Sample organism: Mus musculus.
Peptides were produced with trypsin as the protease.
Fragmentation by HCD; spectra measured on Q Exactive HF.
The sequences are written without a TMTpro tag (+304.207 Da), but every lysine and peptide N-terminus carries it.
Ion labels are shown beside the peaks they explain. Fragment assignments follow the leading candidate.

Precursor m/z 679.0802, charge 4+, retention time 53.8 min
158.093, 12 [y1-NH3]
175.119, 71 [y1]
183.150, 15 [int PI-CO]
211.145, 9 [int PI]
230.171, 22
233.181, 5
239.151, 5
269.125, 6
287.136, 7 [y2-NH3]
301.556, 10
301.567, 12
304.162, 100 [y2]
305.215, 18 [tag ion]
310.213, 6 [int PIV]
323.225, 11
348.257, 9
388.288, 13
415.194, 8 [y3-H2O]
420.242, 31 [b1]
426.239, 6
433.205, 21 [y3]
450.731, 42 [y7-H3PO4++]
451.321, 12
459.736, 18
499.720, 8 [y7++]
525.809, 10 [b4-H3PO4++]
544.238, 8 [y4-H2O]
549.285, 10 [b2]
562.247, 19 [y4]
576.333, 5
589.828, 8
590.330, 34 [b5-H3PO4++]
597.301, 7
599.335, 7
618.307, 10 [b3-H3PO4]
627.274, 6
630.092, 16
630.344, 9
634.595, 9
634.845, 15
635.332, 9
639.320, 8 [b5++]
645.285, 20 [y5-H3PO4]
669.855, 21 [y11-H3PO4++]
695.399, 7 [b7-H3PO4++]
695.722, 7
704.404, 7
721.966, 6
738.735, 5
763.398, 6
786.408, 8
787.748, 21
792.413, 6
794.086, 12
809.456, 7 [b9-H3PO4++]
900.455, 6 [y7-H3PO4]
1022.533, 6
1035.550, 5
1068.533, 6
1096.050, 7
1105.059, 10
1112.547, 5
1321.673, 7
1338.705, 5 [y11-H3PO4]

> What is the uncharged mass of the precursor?
The calculation (m/z − 1.00728) × 4 returns 2712.292 Da.

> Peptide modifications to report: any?
Yes, the following: phosphorylation on S3 and phosphorylation on T12.

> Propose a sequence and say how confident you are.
{"DES[Phospho]KEPIVEVRT[Phospho]EEER": "99%"}

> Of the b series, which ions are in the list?
b1, b2 and b5.

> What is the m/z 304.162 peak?
m/z 304.162, ion y2, the last 2 residues (ER), charge 1+.

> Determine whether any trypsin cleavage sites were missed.
The peptide has 2, after K4 and R11.

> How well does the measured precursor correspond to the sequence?
+0.4 ppm, based on a calculated m/z of 679.0799.